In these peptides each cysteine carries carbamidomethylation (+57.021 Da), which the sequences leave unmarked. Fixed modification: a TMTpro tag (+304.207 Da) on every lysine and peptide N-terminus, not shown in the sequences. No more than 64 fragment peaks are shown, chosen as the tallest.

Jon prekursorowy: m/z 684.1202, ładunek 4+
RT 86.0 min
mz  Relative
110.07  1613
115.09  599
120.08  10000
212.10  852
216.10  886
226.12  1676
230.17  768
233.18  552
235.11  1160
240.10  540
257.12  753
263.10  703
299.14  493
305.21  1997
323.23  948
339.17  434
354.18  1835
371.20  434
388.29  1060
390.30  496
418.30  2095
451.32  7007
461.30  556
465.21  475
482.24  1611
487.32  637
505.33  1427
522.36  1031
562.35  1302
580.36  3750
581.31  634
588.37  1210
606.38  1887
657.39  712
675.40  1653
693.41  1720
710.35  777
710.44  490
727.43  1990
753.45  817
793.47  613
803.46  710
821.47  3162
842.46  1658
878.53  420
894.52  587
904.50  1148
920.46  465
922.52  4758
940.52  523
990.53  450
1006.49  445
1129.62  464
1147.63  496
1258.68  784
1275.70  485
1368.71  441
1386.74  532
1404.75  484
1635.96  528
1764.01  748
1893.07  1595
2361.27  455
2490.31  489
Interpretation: LSTSQTPQQQVELFDFEK
Estimated probability: 99%
Modifications: only the fixed ones; Mass error: -0.0 ppm; Explained intensity: 74%; Backbone bonds with an ion: 11 of 17; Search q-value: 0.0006; Organism: Rattus norvegicus; Observed mass: 2732.452 Da; Stretches of unproven order: P7-Q8, Q9-F14
Peak assignments: 120.08 = Imm-F | 216.10 = int SQ | 226.12 = int PQ | 235.11 = int FD-CO | 257.12 = int QQ | 263.10 = int FD | 305.21 = tag ion | 354.18 = int PQQ | 390.30 = a1 | 418.30 = b1 | 451.32 = y1 | 482.24 = int PQQQ | 487.32 = b2-H2O | 505.33 = b2 | 562.35 = y2-H2O | 580.36 = y2 | 581.31 = int PQQQV | 588.37 = b3-H2O | 606.38 = b3 | 675.40 = b4-H2O | 693.41 = b4 | 710.35 = int PQQQVE | 727.43 = y3 | 793.47 = a5 | 803.46 = b5-H2O | 821.47 = b5 | 842.46 = y4 | 894.52 = a6 | 904.50 = b6-H2O | 922.52 = b6 | 1129.62 = b8-H2O | 1147.63 = b8

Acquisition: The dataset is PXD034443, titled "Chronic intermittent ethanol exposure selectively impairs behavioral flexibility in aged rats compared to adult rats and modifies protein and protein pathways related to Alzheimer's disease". The sample was prepared from Rattus norvegicus. Sample conditions: material: hippocampus; time: aged (70 weeks old at start); tmt mix: ethanol gavage and water gavage rats; fraction: 1. The proteins had been digested by trypsin. Measured on Q Exactive HF.